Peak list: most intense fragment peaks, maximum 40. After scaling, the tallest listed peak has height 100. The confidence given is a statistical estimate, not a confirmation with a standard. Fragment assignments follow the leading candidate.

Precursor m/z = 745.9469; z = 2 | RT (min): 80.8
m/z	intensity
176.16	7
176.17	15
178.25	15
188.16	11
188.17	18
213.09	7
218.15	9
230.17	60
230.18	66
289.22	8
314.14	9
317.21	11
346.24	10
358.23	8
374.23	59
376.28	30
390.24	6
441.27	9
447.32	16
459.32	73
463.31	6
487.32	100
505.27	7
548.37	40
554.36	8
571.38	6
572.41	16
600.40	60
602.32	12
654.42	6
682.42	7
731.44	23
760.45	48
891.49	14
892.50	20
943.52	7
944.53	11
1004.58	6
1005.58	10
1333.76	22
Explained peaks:
- y1+ +K(+229.16), 376.28
- y2+ +A, 447.32
- y3+ +T, 548.37
- y5+ +PD, 760.45
- y6+ +M, 891.49
- y7+ +I, 1004.58
- b1+ +(+229.16)-S, 317.21
- b2+ +G, 374.23
- b3+ +I, 487.32
- b4+ +I, 600.40
- b5+ +M, 731.44
- b7+ +PD, 943.52
- a1+, 289.22
- a2+, 346.24
- a3+, 459.32
- a4+, 572.41
- internal-PD, 213.09
- internal-PDT, 314.14
- intact tag, 230.17
Potential peptides: {"(+229.16)-SGIIMPDTAK(+229.16)": "98%"}
Mods: a TMT 6/10/11-plex tag on the N-terminus and a TMT 6/10/11-plex tag on K10
Chemical formula: C60[13C]8H117N13[15N]2O19S
Monoisotopic mass: 1489.8580 Da
Precursor mass error: +14.2 ppm
Share of listed intensity explained: 68%
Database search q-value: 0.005
Protein's organism: Desulfitobacterium hafniense
Precursor neutral mass: 1489.879 Da

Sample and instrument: Sample origin: Desulfitobacterium hafniense DCB-2. Experimental condition: strain: DCB-2; material: cells; extract: OFF-Gel peptide fraction; fraction: 07. Proteins were cut into peptides with trypsin. The instrument was Orbitrap Fusion Lumos, and the fragmentation method was HCD.